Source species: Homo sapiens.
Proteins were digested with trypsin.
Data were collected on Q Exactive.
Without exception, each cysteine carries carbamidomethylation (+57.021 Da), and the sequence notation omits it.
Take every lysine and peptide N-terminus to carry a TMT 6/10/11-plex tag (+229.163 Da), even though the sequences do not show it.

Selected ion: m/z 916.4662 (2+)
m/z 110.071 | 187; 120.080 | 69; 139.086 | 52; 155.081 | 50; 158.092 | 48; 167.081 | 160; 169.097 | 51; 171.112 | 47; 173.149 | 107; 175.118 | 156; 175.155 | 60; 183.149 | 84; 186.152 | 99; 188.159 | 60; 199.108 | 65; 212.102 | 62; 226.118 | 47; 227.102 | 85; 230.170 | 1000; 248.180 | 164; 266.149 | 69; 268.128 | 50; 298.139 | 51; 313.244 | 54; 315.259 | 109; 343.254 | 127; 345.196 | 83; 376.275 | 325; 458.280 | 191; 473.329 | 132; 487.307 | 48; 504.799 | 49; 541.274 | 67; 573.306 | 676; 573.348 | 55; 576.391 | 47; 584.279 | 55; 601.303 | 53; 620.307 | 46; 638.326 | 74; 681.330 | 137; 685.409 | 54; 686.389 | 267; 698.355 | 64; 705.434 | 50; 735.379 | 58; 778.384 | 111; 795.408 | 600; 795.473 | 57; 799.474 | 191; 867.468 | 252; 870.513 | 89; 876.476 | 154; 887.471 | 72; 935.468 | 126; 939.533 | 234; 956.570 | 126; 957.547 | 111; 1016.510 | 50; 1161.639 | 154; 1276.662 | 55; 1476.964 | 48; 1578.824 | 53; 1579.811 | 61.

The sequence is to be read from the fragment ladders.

Neutral precursor mass: 1830.918 Da, from m/z 916.4662 at charge 2+.

Starting from water plus a proton (19.018), the y series reads from the C-terminus:
y1 175.118: +156.100 = R
y ion 601.303: +426.185 = a gap of unknown composition
y ion 698.355: +97.052 = P
y ion 795.408: +97.053 = P
From the last y ion up to MH+: 1036.52 = a gap of unknown composition

For the b series, read from the N-terminus and start from a proton (1.007):
b1 343.254: +342.247 = L/I with the terminal +229.16
b2 458.280: +115.026 = D
b3 573.306: +115.026 = D
b4 686.389: +113.083 = L/I
b5 799.474: +113.085 = L/I
b6 870.513: +71.039 = A

Joining the ladders at b 870.513 and y 795.408: 167.01 = S(+79.97)

These steps get as far as LDDLLAS(+79.97)PP<gap 426.185>R, leaving the gaps open. Leu and Ile weigh the same, so both are written L.

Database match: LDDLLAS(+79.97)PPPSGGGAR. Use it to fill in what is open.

Gap 426.185 -> PSGGGA (426.186)
Peptide mass: 1830.908 Da (calculated).

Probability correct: 99%
Peak assignments:
175.118: y1
601.303: y7
698.355: y8
795.408: y9
343.254: b1
458.280: b2
573.306: b3
686.389: b4
799.474: b5
870.513: b6
158.092: y1-NH3
584.279: y7-NH3
681.330: y8-NH3
778.384: y9-NH3
935.468: y11-H3PO4
1161.639: y13-H3PO4
1276.662: y14-H3PO4
939.533: b7-H3PO4
315.259: a1
867.468: prec-H3PO4²⁺
230.170: tag ion